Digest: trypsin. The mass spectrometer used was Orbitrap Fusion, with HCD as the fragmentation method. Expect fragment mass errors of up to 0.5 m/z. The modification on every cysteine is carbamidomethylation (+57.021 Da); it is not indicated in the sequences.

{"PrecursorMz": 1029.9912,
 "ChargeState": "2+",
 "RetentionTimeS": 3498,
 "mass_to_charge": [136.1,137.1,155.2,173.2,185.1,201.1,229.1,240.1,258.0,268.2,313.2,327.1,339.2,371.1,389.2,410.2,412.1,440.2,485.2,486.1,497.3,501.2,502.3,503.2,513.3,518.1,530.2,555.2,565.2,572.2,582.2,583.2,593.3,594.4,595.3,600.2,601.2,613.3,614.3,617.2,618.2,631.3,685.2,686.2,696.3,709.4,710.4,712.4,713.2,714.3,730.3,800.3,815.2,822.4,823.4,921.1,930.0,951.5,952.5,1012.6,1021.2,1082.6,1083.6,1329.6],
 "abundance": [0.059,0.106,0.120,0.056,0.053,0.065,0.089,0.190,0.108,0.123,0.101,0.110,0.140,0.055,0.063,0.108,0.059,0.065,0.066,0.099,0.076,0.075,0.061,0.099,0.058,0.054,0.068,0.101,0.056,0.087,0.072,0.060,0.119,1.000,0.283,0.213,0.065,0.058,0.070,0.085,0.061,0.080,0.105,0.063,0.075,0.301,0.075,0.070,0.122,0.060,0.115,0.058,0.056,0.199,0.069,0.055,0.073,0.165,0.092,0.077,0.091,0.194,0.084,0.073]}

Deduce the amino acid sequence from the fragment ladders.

A neutral mass of 2057.968 Da follows from the precursor at m/z 1029.9912 with charge 2+.

y-ion ladder, read starting at the C-terminus, from H2O plus a proton (19.018):
y(n) 155.2: +136.2 = a gap (residues unknown)
y(n) 268.2: +113.0 = L/I
y(n) 339.2: +71.0 = A
y(n) 410.2: +71.0 = A
y(n) 497.3: +87.1 = S
y(n) 594.4: +97.1 = P
y(n) 709.4: +115.0 = D
y(n) 822.4: +113.0 = L/I
y(n) 951.5: +129.1 = E
y(n) 1082.6: +131.1 = M
y(n) 1329.6: +247.0 = maybe C(+57.02) + S; order not shown
The whole peptide (MH+) lies 729.4 above the last y ion, matching a gap (residues unknown)

Reading from the N-terminal end, the b series starts at a proton (1.007):
b2 201.1: +200.1 = maybe A + E, or L/I + S, or T + V; order not shown
b3 258.0: +56.9 = G
b4 389.2: +131.2 = M
b5 503.2: +114.0 = N
b6 617.2: +114.0 = N
b7 730.3: +113.1 = L/I

These singly charged ions give only part of the sequence: [200.1 Da]GMNNL[247.0 Da]MELDPSAAL[136.2 Da]. Mass does not tell L from I, so L stands for either.

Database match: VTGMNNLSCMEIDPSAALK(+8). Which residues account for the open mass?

- VT: calculated 200.116, observed 200.1
- SC(cam): calculated 247.063, observed 247.0
- K(+8): calculated 136.109, observed 136.2
Calculated mass 2057.968 Da; observed 2057.968 Da.

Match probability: 0.99
Assigned peaks: 137.1 is y(1)-H2O | 155.2 is y(1) | 173.2 is a(2) | 201.1 is b(2) | 240.1 is b(3)-H2O | 258.0 is b(3) | 268.2 is y(2) | 339.2 is y(3) | 371.1 is b(4)-H2O | 389.2 is b(4) | 410.2 is y(4) | 485.2 is b(5)-H2O | 486.1 is b(5)-NH3 | 497.3 is y(5) | 503.2 is b(5) | 594.4 is y(6) | 595.3 is y(6)+i | 600.2 is b(6)-NH3 | 601.2 is b(6)-NH3+i | 617.2 is b(6) | 709.4 is y(7) | 710.4 is y(7)+i | 712.4 is b(7)-H2O | 713.2 is b(7)-NH3 | 714.3 is b(7)-NH3+i | 730.3 is b(7) | 800.3 is b(8)-NH3 | 822.4 is y(8) | 823.4 is y(8)+i | 930.0 is y(17)^2 | 951.5 is y(9) | 952.5 is y(9)+i | 1021.2 is precursor-H2O^2 | 1082.6 is y(10) | 1083.6 is y(10)+i | 1329.6 is y(12)